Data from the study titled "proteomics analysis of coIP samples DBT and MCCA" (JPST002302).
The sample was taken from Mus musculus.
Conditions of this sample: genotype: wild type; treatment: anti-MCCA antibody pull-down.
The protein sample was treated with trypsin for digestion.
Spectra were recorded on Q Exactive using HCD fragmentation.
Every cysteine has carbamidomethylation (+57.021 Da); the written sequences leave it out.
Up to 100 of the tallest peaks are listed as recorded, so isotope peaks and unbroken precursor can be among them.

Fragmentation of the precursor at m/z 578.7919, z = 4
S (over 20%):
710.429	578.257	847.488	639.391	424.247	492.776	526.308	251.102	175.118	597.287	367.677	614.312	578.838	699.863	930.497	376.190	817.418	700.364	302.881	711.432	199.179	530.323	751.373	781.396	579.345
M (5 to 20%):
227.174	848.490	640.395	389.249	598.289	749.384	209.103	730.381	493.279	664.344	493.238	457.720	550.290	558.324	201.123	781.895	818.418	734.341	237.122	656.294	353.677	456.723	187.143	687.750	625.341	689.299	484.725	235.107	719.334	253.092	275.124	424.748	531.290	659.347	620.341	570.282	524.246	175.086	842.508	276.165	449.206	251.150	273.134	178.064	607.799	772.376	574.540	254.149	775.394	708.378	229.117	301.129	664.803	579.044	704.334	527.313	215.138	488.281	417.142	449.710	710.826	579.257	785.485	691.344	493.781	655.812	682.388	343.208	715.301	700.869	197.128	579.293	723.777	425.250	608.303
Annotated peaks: y6 (710.429), y7 (847.488), y5 (639.391), y7 2+ (424.247), y8 2+ (492.776), y4 (526.308), y1 (175.118), b6-NH3 (597.287), b7-NH3 2+ (367.677), b6 (614.312), y12 2+ (699.863), b7 2+ (376.190), y12 2+ isotope (700.364), y6 isotope (711.432), b7 (751.373), y13 2+ (781.396), y7 isotope (848.490), y5 isotope (640.395), y3 (389.249), b6-NH3 isotope (598.289), internal-HA (209.103), y8 2+ isotope (493.279), y11 2+ (664.344), b9 2+ (493.238), b8 2+ (457.720), y9 2+ (550.290), internal-VT (201.123), y13 2+ isotope (781.895), b7-NH3 (734.341), b12-NH3 2+ (656.294), internal-LT-CO (187.143), b9-NH3 2+ (484.725), internal-YA (235.107), internal-DH (253.092), internal-HH (275.124), y7 2+ isotope (424.748), y2 (276.165), b8-NH3 2+ (449.206), internal-LH (251.150), internal-HY-CO (273.134), y10 2+ (607.799), precursor-NH3 4+ (574.540), internal-LD (229.117), internal-HY (301.129), b12 2+ (664.803), y4 isotope (527.313), internal-LT (215.138), b8-NH3 2+ isotope (449.710), y12-NH3 2+ (691.344), y8 2+ 2nd isotope (493.781), y12 2+ 2nd isotope (700.869), internal-LT-H2O (197.128), y7 2+ 2nd isotope (425.250), y10 2+ isotope (608.303)
Best candidate: (+26)-KSGVTDHYALDDHHALHLTR
Assignment confidence: 60%
Measured neutral mass: 2311.138 Da